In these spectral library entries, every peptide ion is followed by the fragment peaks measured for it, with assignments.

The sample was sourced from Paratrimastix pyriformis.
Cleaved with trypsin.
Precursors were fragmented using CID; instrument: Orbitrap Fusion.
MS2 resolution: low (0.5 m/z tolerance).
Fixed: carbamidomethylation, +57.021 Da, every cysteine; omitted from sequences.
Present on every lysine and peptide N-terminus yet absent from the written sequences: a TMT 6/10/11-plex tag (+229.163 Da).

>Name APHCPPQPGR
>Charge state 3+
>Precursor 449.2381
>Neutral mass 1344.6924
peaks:
133.09 | 26
175.16 | 14
226.07 | 11
230.21 | 15
248.35 | 21
254.26 | 55
268.19 | 85 b3²⁺
268.87 | 32
276.83 | 132
277.77 | 79
301.16 | 22 b1
302.85 | 104
323.29 | 11
326.33 | 999 y6²⁺
327.46 | 25
329.44 | 83
333.63 | 19
334.32 | 435
339.65 | 39
347.49 | 18
348.34 | 804 b4²⁺
349.29 | 26
351.15 | 15
373.60 | 11
396.89 | 81 b5²⁺
398.04 | 70
399.36 | 19
406.36 | 210 y7²⁺
407.35 | 31
408.27 | 54
413.51 | 12
414.59 | 25
417.38 | 26
419.03 | 11
422.31 | 66
428.18 | 26
431.12 | 23
432.16 | 12
433.17 | 83
433.92 | 14
434.66 | 14
438.15 | 19
440.16 | 19
443.29 | 37 precursor-H2O³⁺
457.29 | 13
495.40 | 15
504.31 | 44
507.38 | 18
509.38 | 68 b7²⁺
535.22 | 278 b3
536.24 | 105 b3 13C
550.25 | 16
554.32 | 128 y5
555.41 | 36 y5 13C
604.46 | 24
651.28 | 576 y6
652.31 | 208 y6 13C
667.29 | 14
694.14 | 11
695.27 | 251 b4
696.36 | 82 b4 13C
706.36 | 13
811.43 | 21 y7
812.35 | 17
//
Reliability: 0.99